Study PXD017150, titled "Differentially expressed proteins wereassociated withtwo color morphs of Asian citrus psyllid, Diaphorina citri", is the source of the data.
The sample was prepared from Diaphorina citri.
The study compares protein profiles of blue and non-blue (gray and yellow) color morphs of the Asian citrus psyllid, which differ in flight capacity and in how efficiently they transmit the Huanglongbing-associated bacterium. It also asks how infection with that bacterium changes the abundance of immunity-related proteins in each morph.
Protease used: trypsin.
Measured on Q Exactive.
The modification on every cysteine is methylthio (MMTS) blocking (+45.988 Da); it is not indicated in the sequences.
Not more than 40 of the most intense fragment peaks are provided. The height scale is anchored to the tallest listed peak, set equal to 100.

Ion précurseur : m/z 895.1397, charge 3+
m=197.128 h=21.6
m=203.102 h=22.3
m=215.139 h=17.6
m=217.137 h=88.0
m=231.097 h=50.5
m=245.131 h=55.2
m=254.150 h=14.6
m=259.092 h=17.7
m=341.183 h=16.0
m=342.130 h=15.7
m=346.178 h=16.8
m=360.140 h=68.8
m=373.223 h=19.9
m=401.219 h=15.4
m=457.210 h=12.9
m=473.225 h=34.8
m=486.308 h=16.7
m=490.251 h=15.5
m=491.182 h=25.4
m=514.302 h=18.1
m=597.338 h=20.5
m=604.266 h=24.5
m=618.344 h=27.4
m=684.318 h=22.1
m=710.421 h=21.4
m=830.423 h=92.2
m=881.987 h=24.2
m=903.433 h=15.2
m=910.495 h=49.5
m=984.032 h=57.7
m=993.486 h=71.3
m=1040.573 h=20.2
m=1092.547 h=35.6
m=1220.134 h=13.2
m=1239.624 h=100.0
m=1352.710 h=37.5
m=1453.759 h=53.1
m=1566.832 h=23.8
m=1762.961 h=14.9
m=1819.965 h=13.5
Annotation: y4 (490.25); y5 +K (618.34); y7 +PD (830.42); y8 +Y (993.49); y9 +V (1092.55); y10 +F (1239.62); y11 +I (1352.71); y12 +T (1453.76); y13 +L (1566.83); y15 +PV (1762.96); y15^2 (881.99); y16 +G (1819.97); y16^2 (910.50); y17^2 +F (984.03); y18^2 +I (1040.57); y21^2 +TEE (1220.13); b2 +IM (245.13); b3 +T (346.18); b5 +EE (604.27); y4-NH3 (473.23); b4-H2O (457.21); b8-H2O (903.43); a2 (217.14); internal-PV (197.13); internal-TE-CO (203.10); internal-LT (215.14); internal-TE (231.10); internal-GPV (254.15); internal-EE (259.09); internal-PDK (341.18); internal-TEE-H2O (342.13); internal-TEE (360.14); internal-FGPV (401.22); internal-MTEE (491.18); internal-PDKDLD (684.32)
Sequence: IMTEEIFGPVLTIFVYPDKDLDK, very high
Modified residues: none
Molecular formula: C126H195N25O37S
Theoretical neutral mass: 2682.3866 Da
Error: +4.0 ppm
Share of listed intensity explained: 93%
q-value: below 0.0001
Source protein: L-glutamate gamma-semialdehyde dehydrogenase (LOC103514504, A0A3Q0J968)
Protein's organism: Diaphorina citri
Observed mass: 2682.397 Da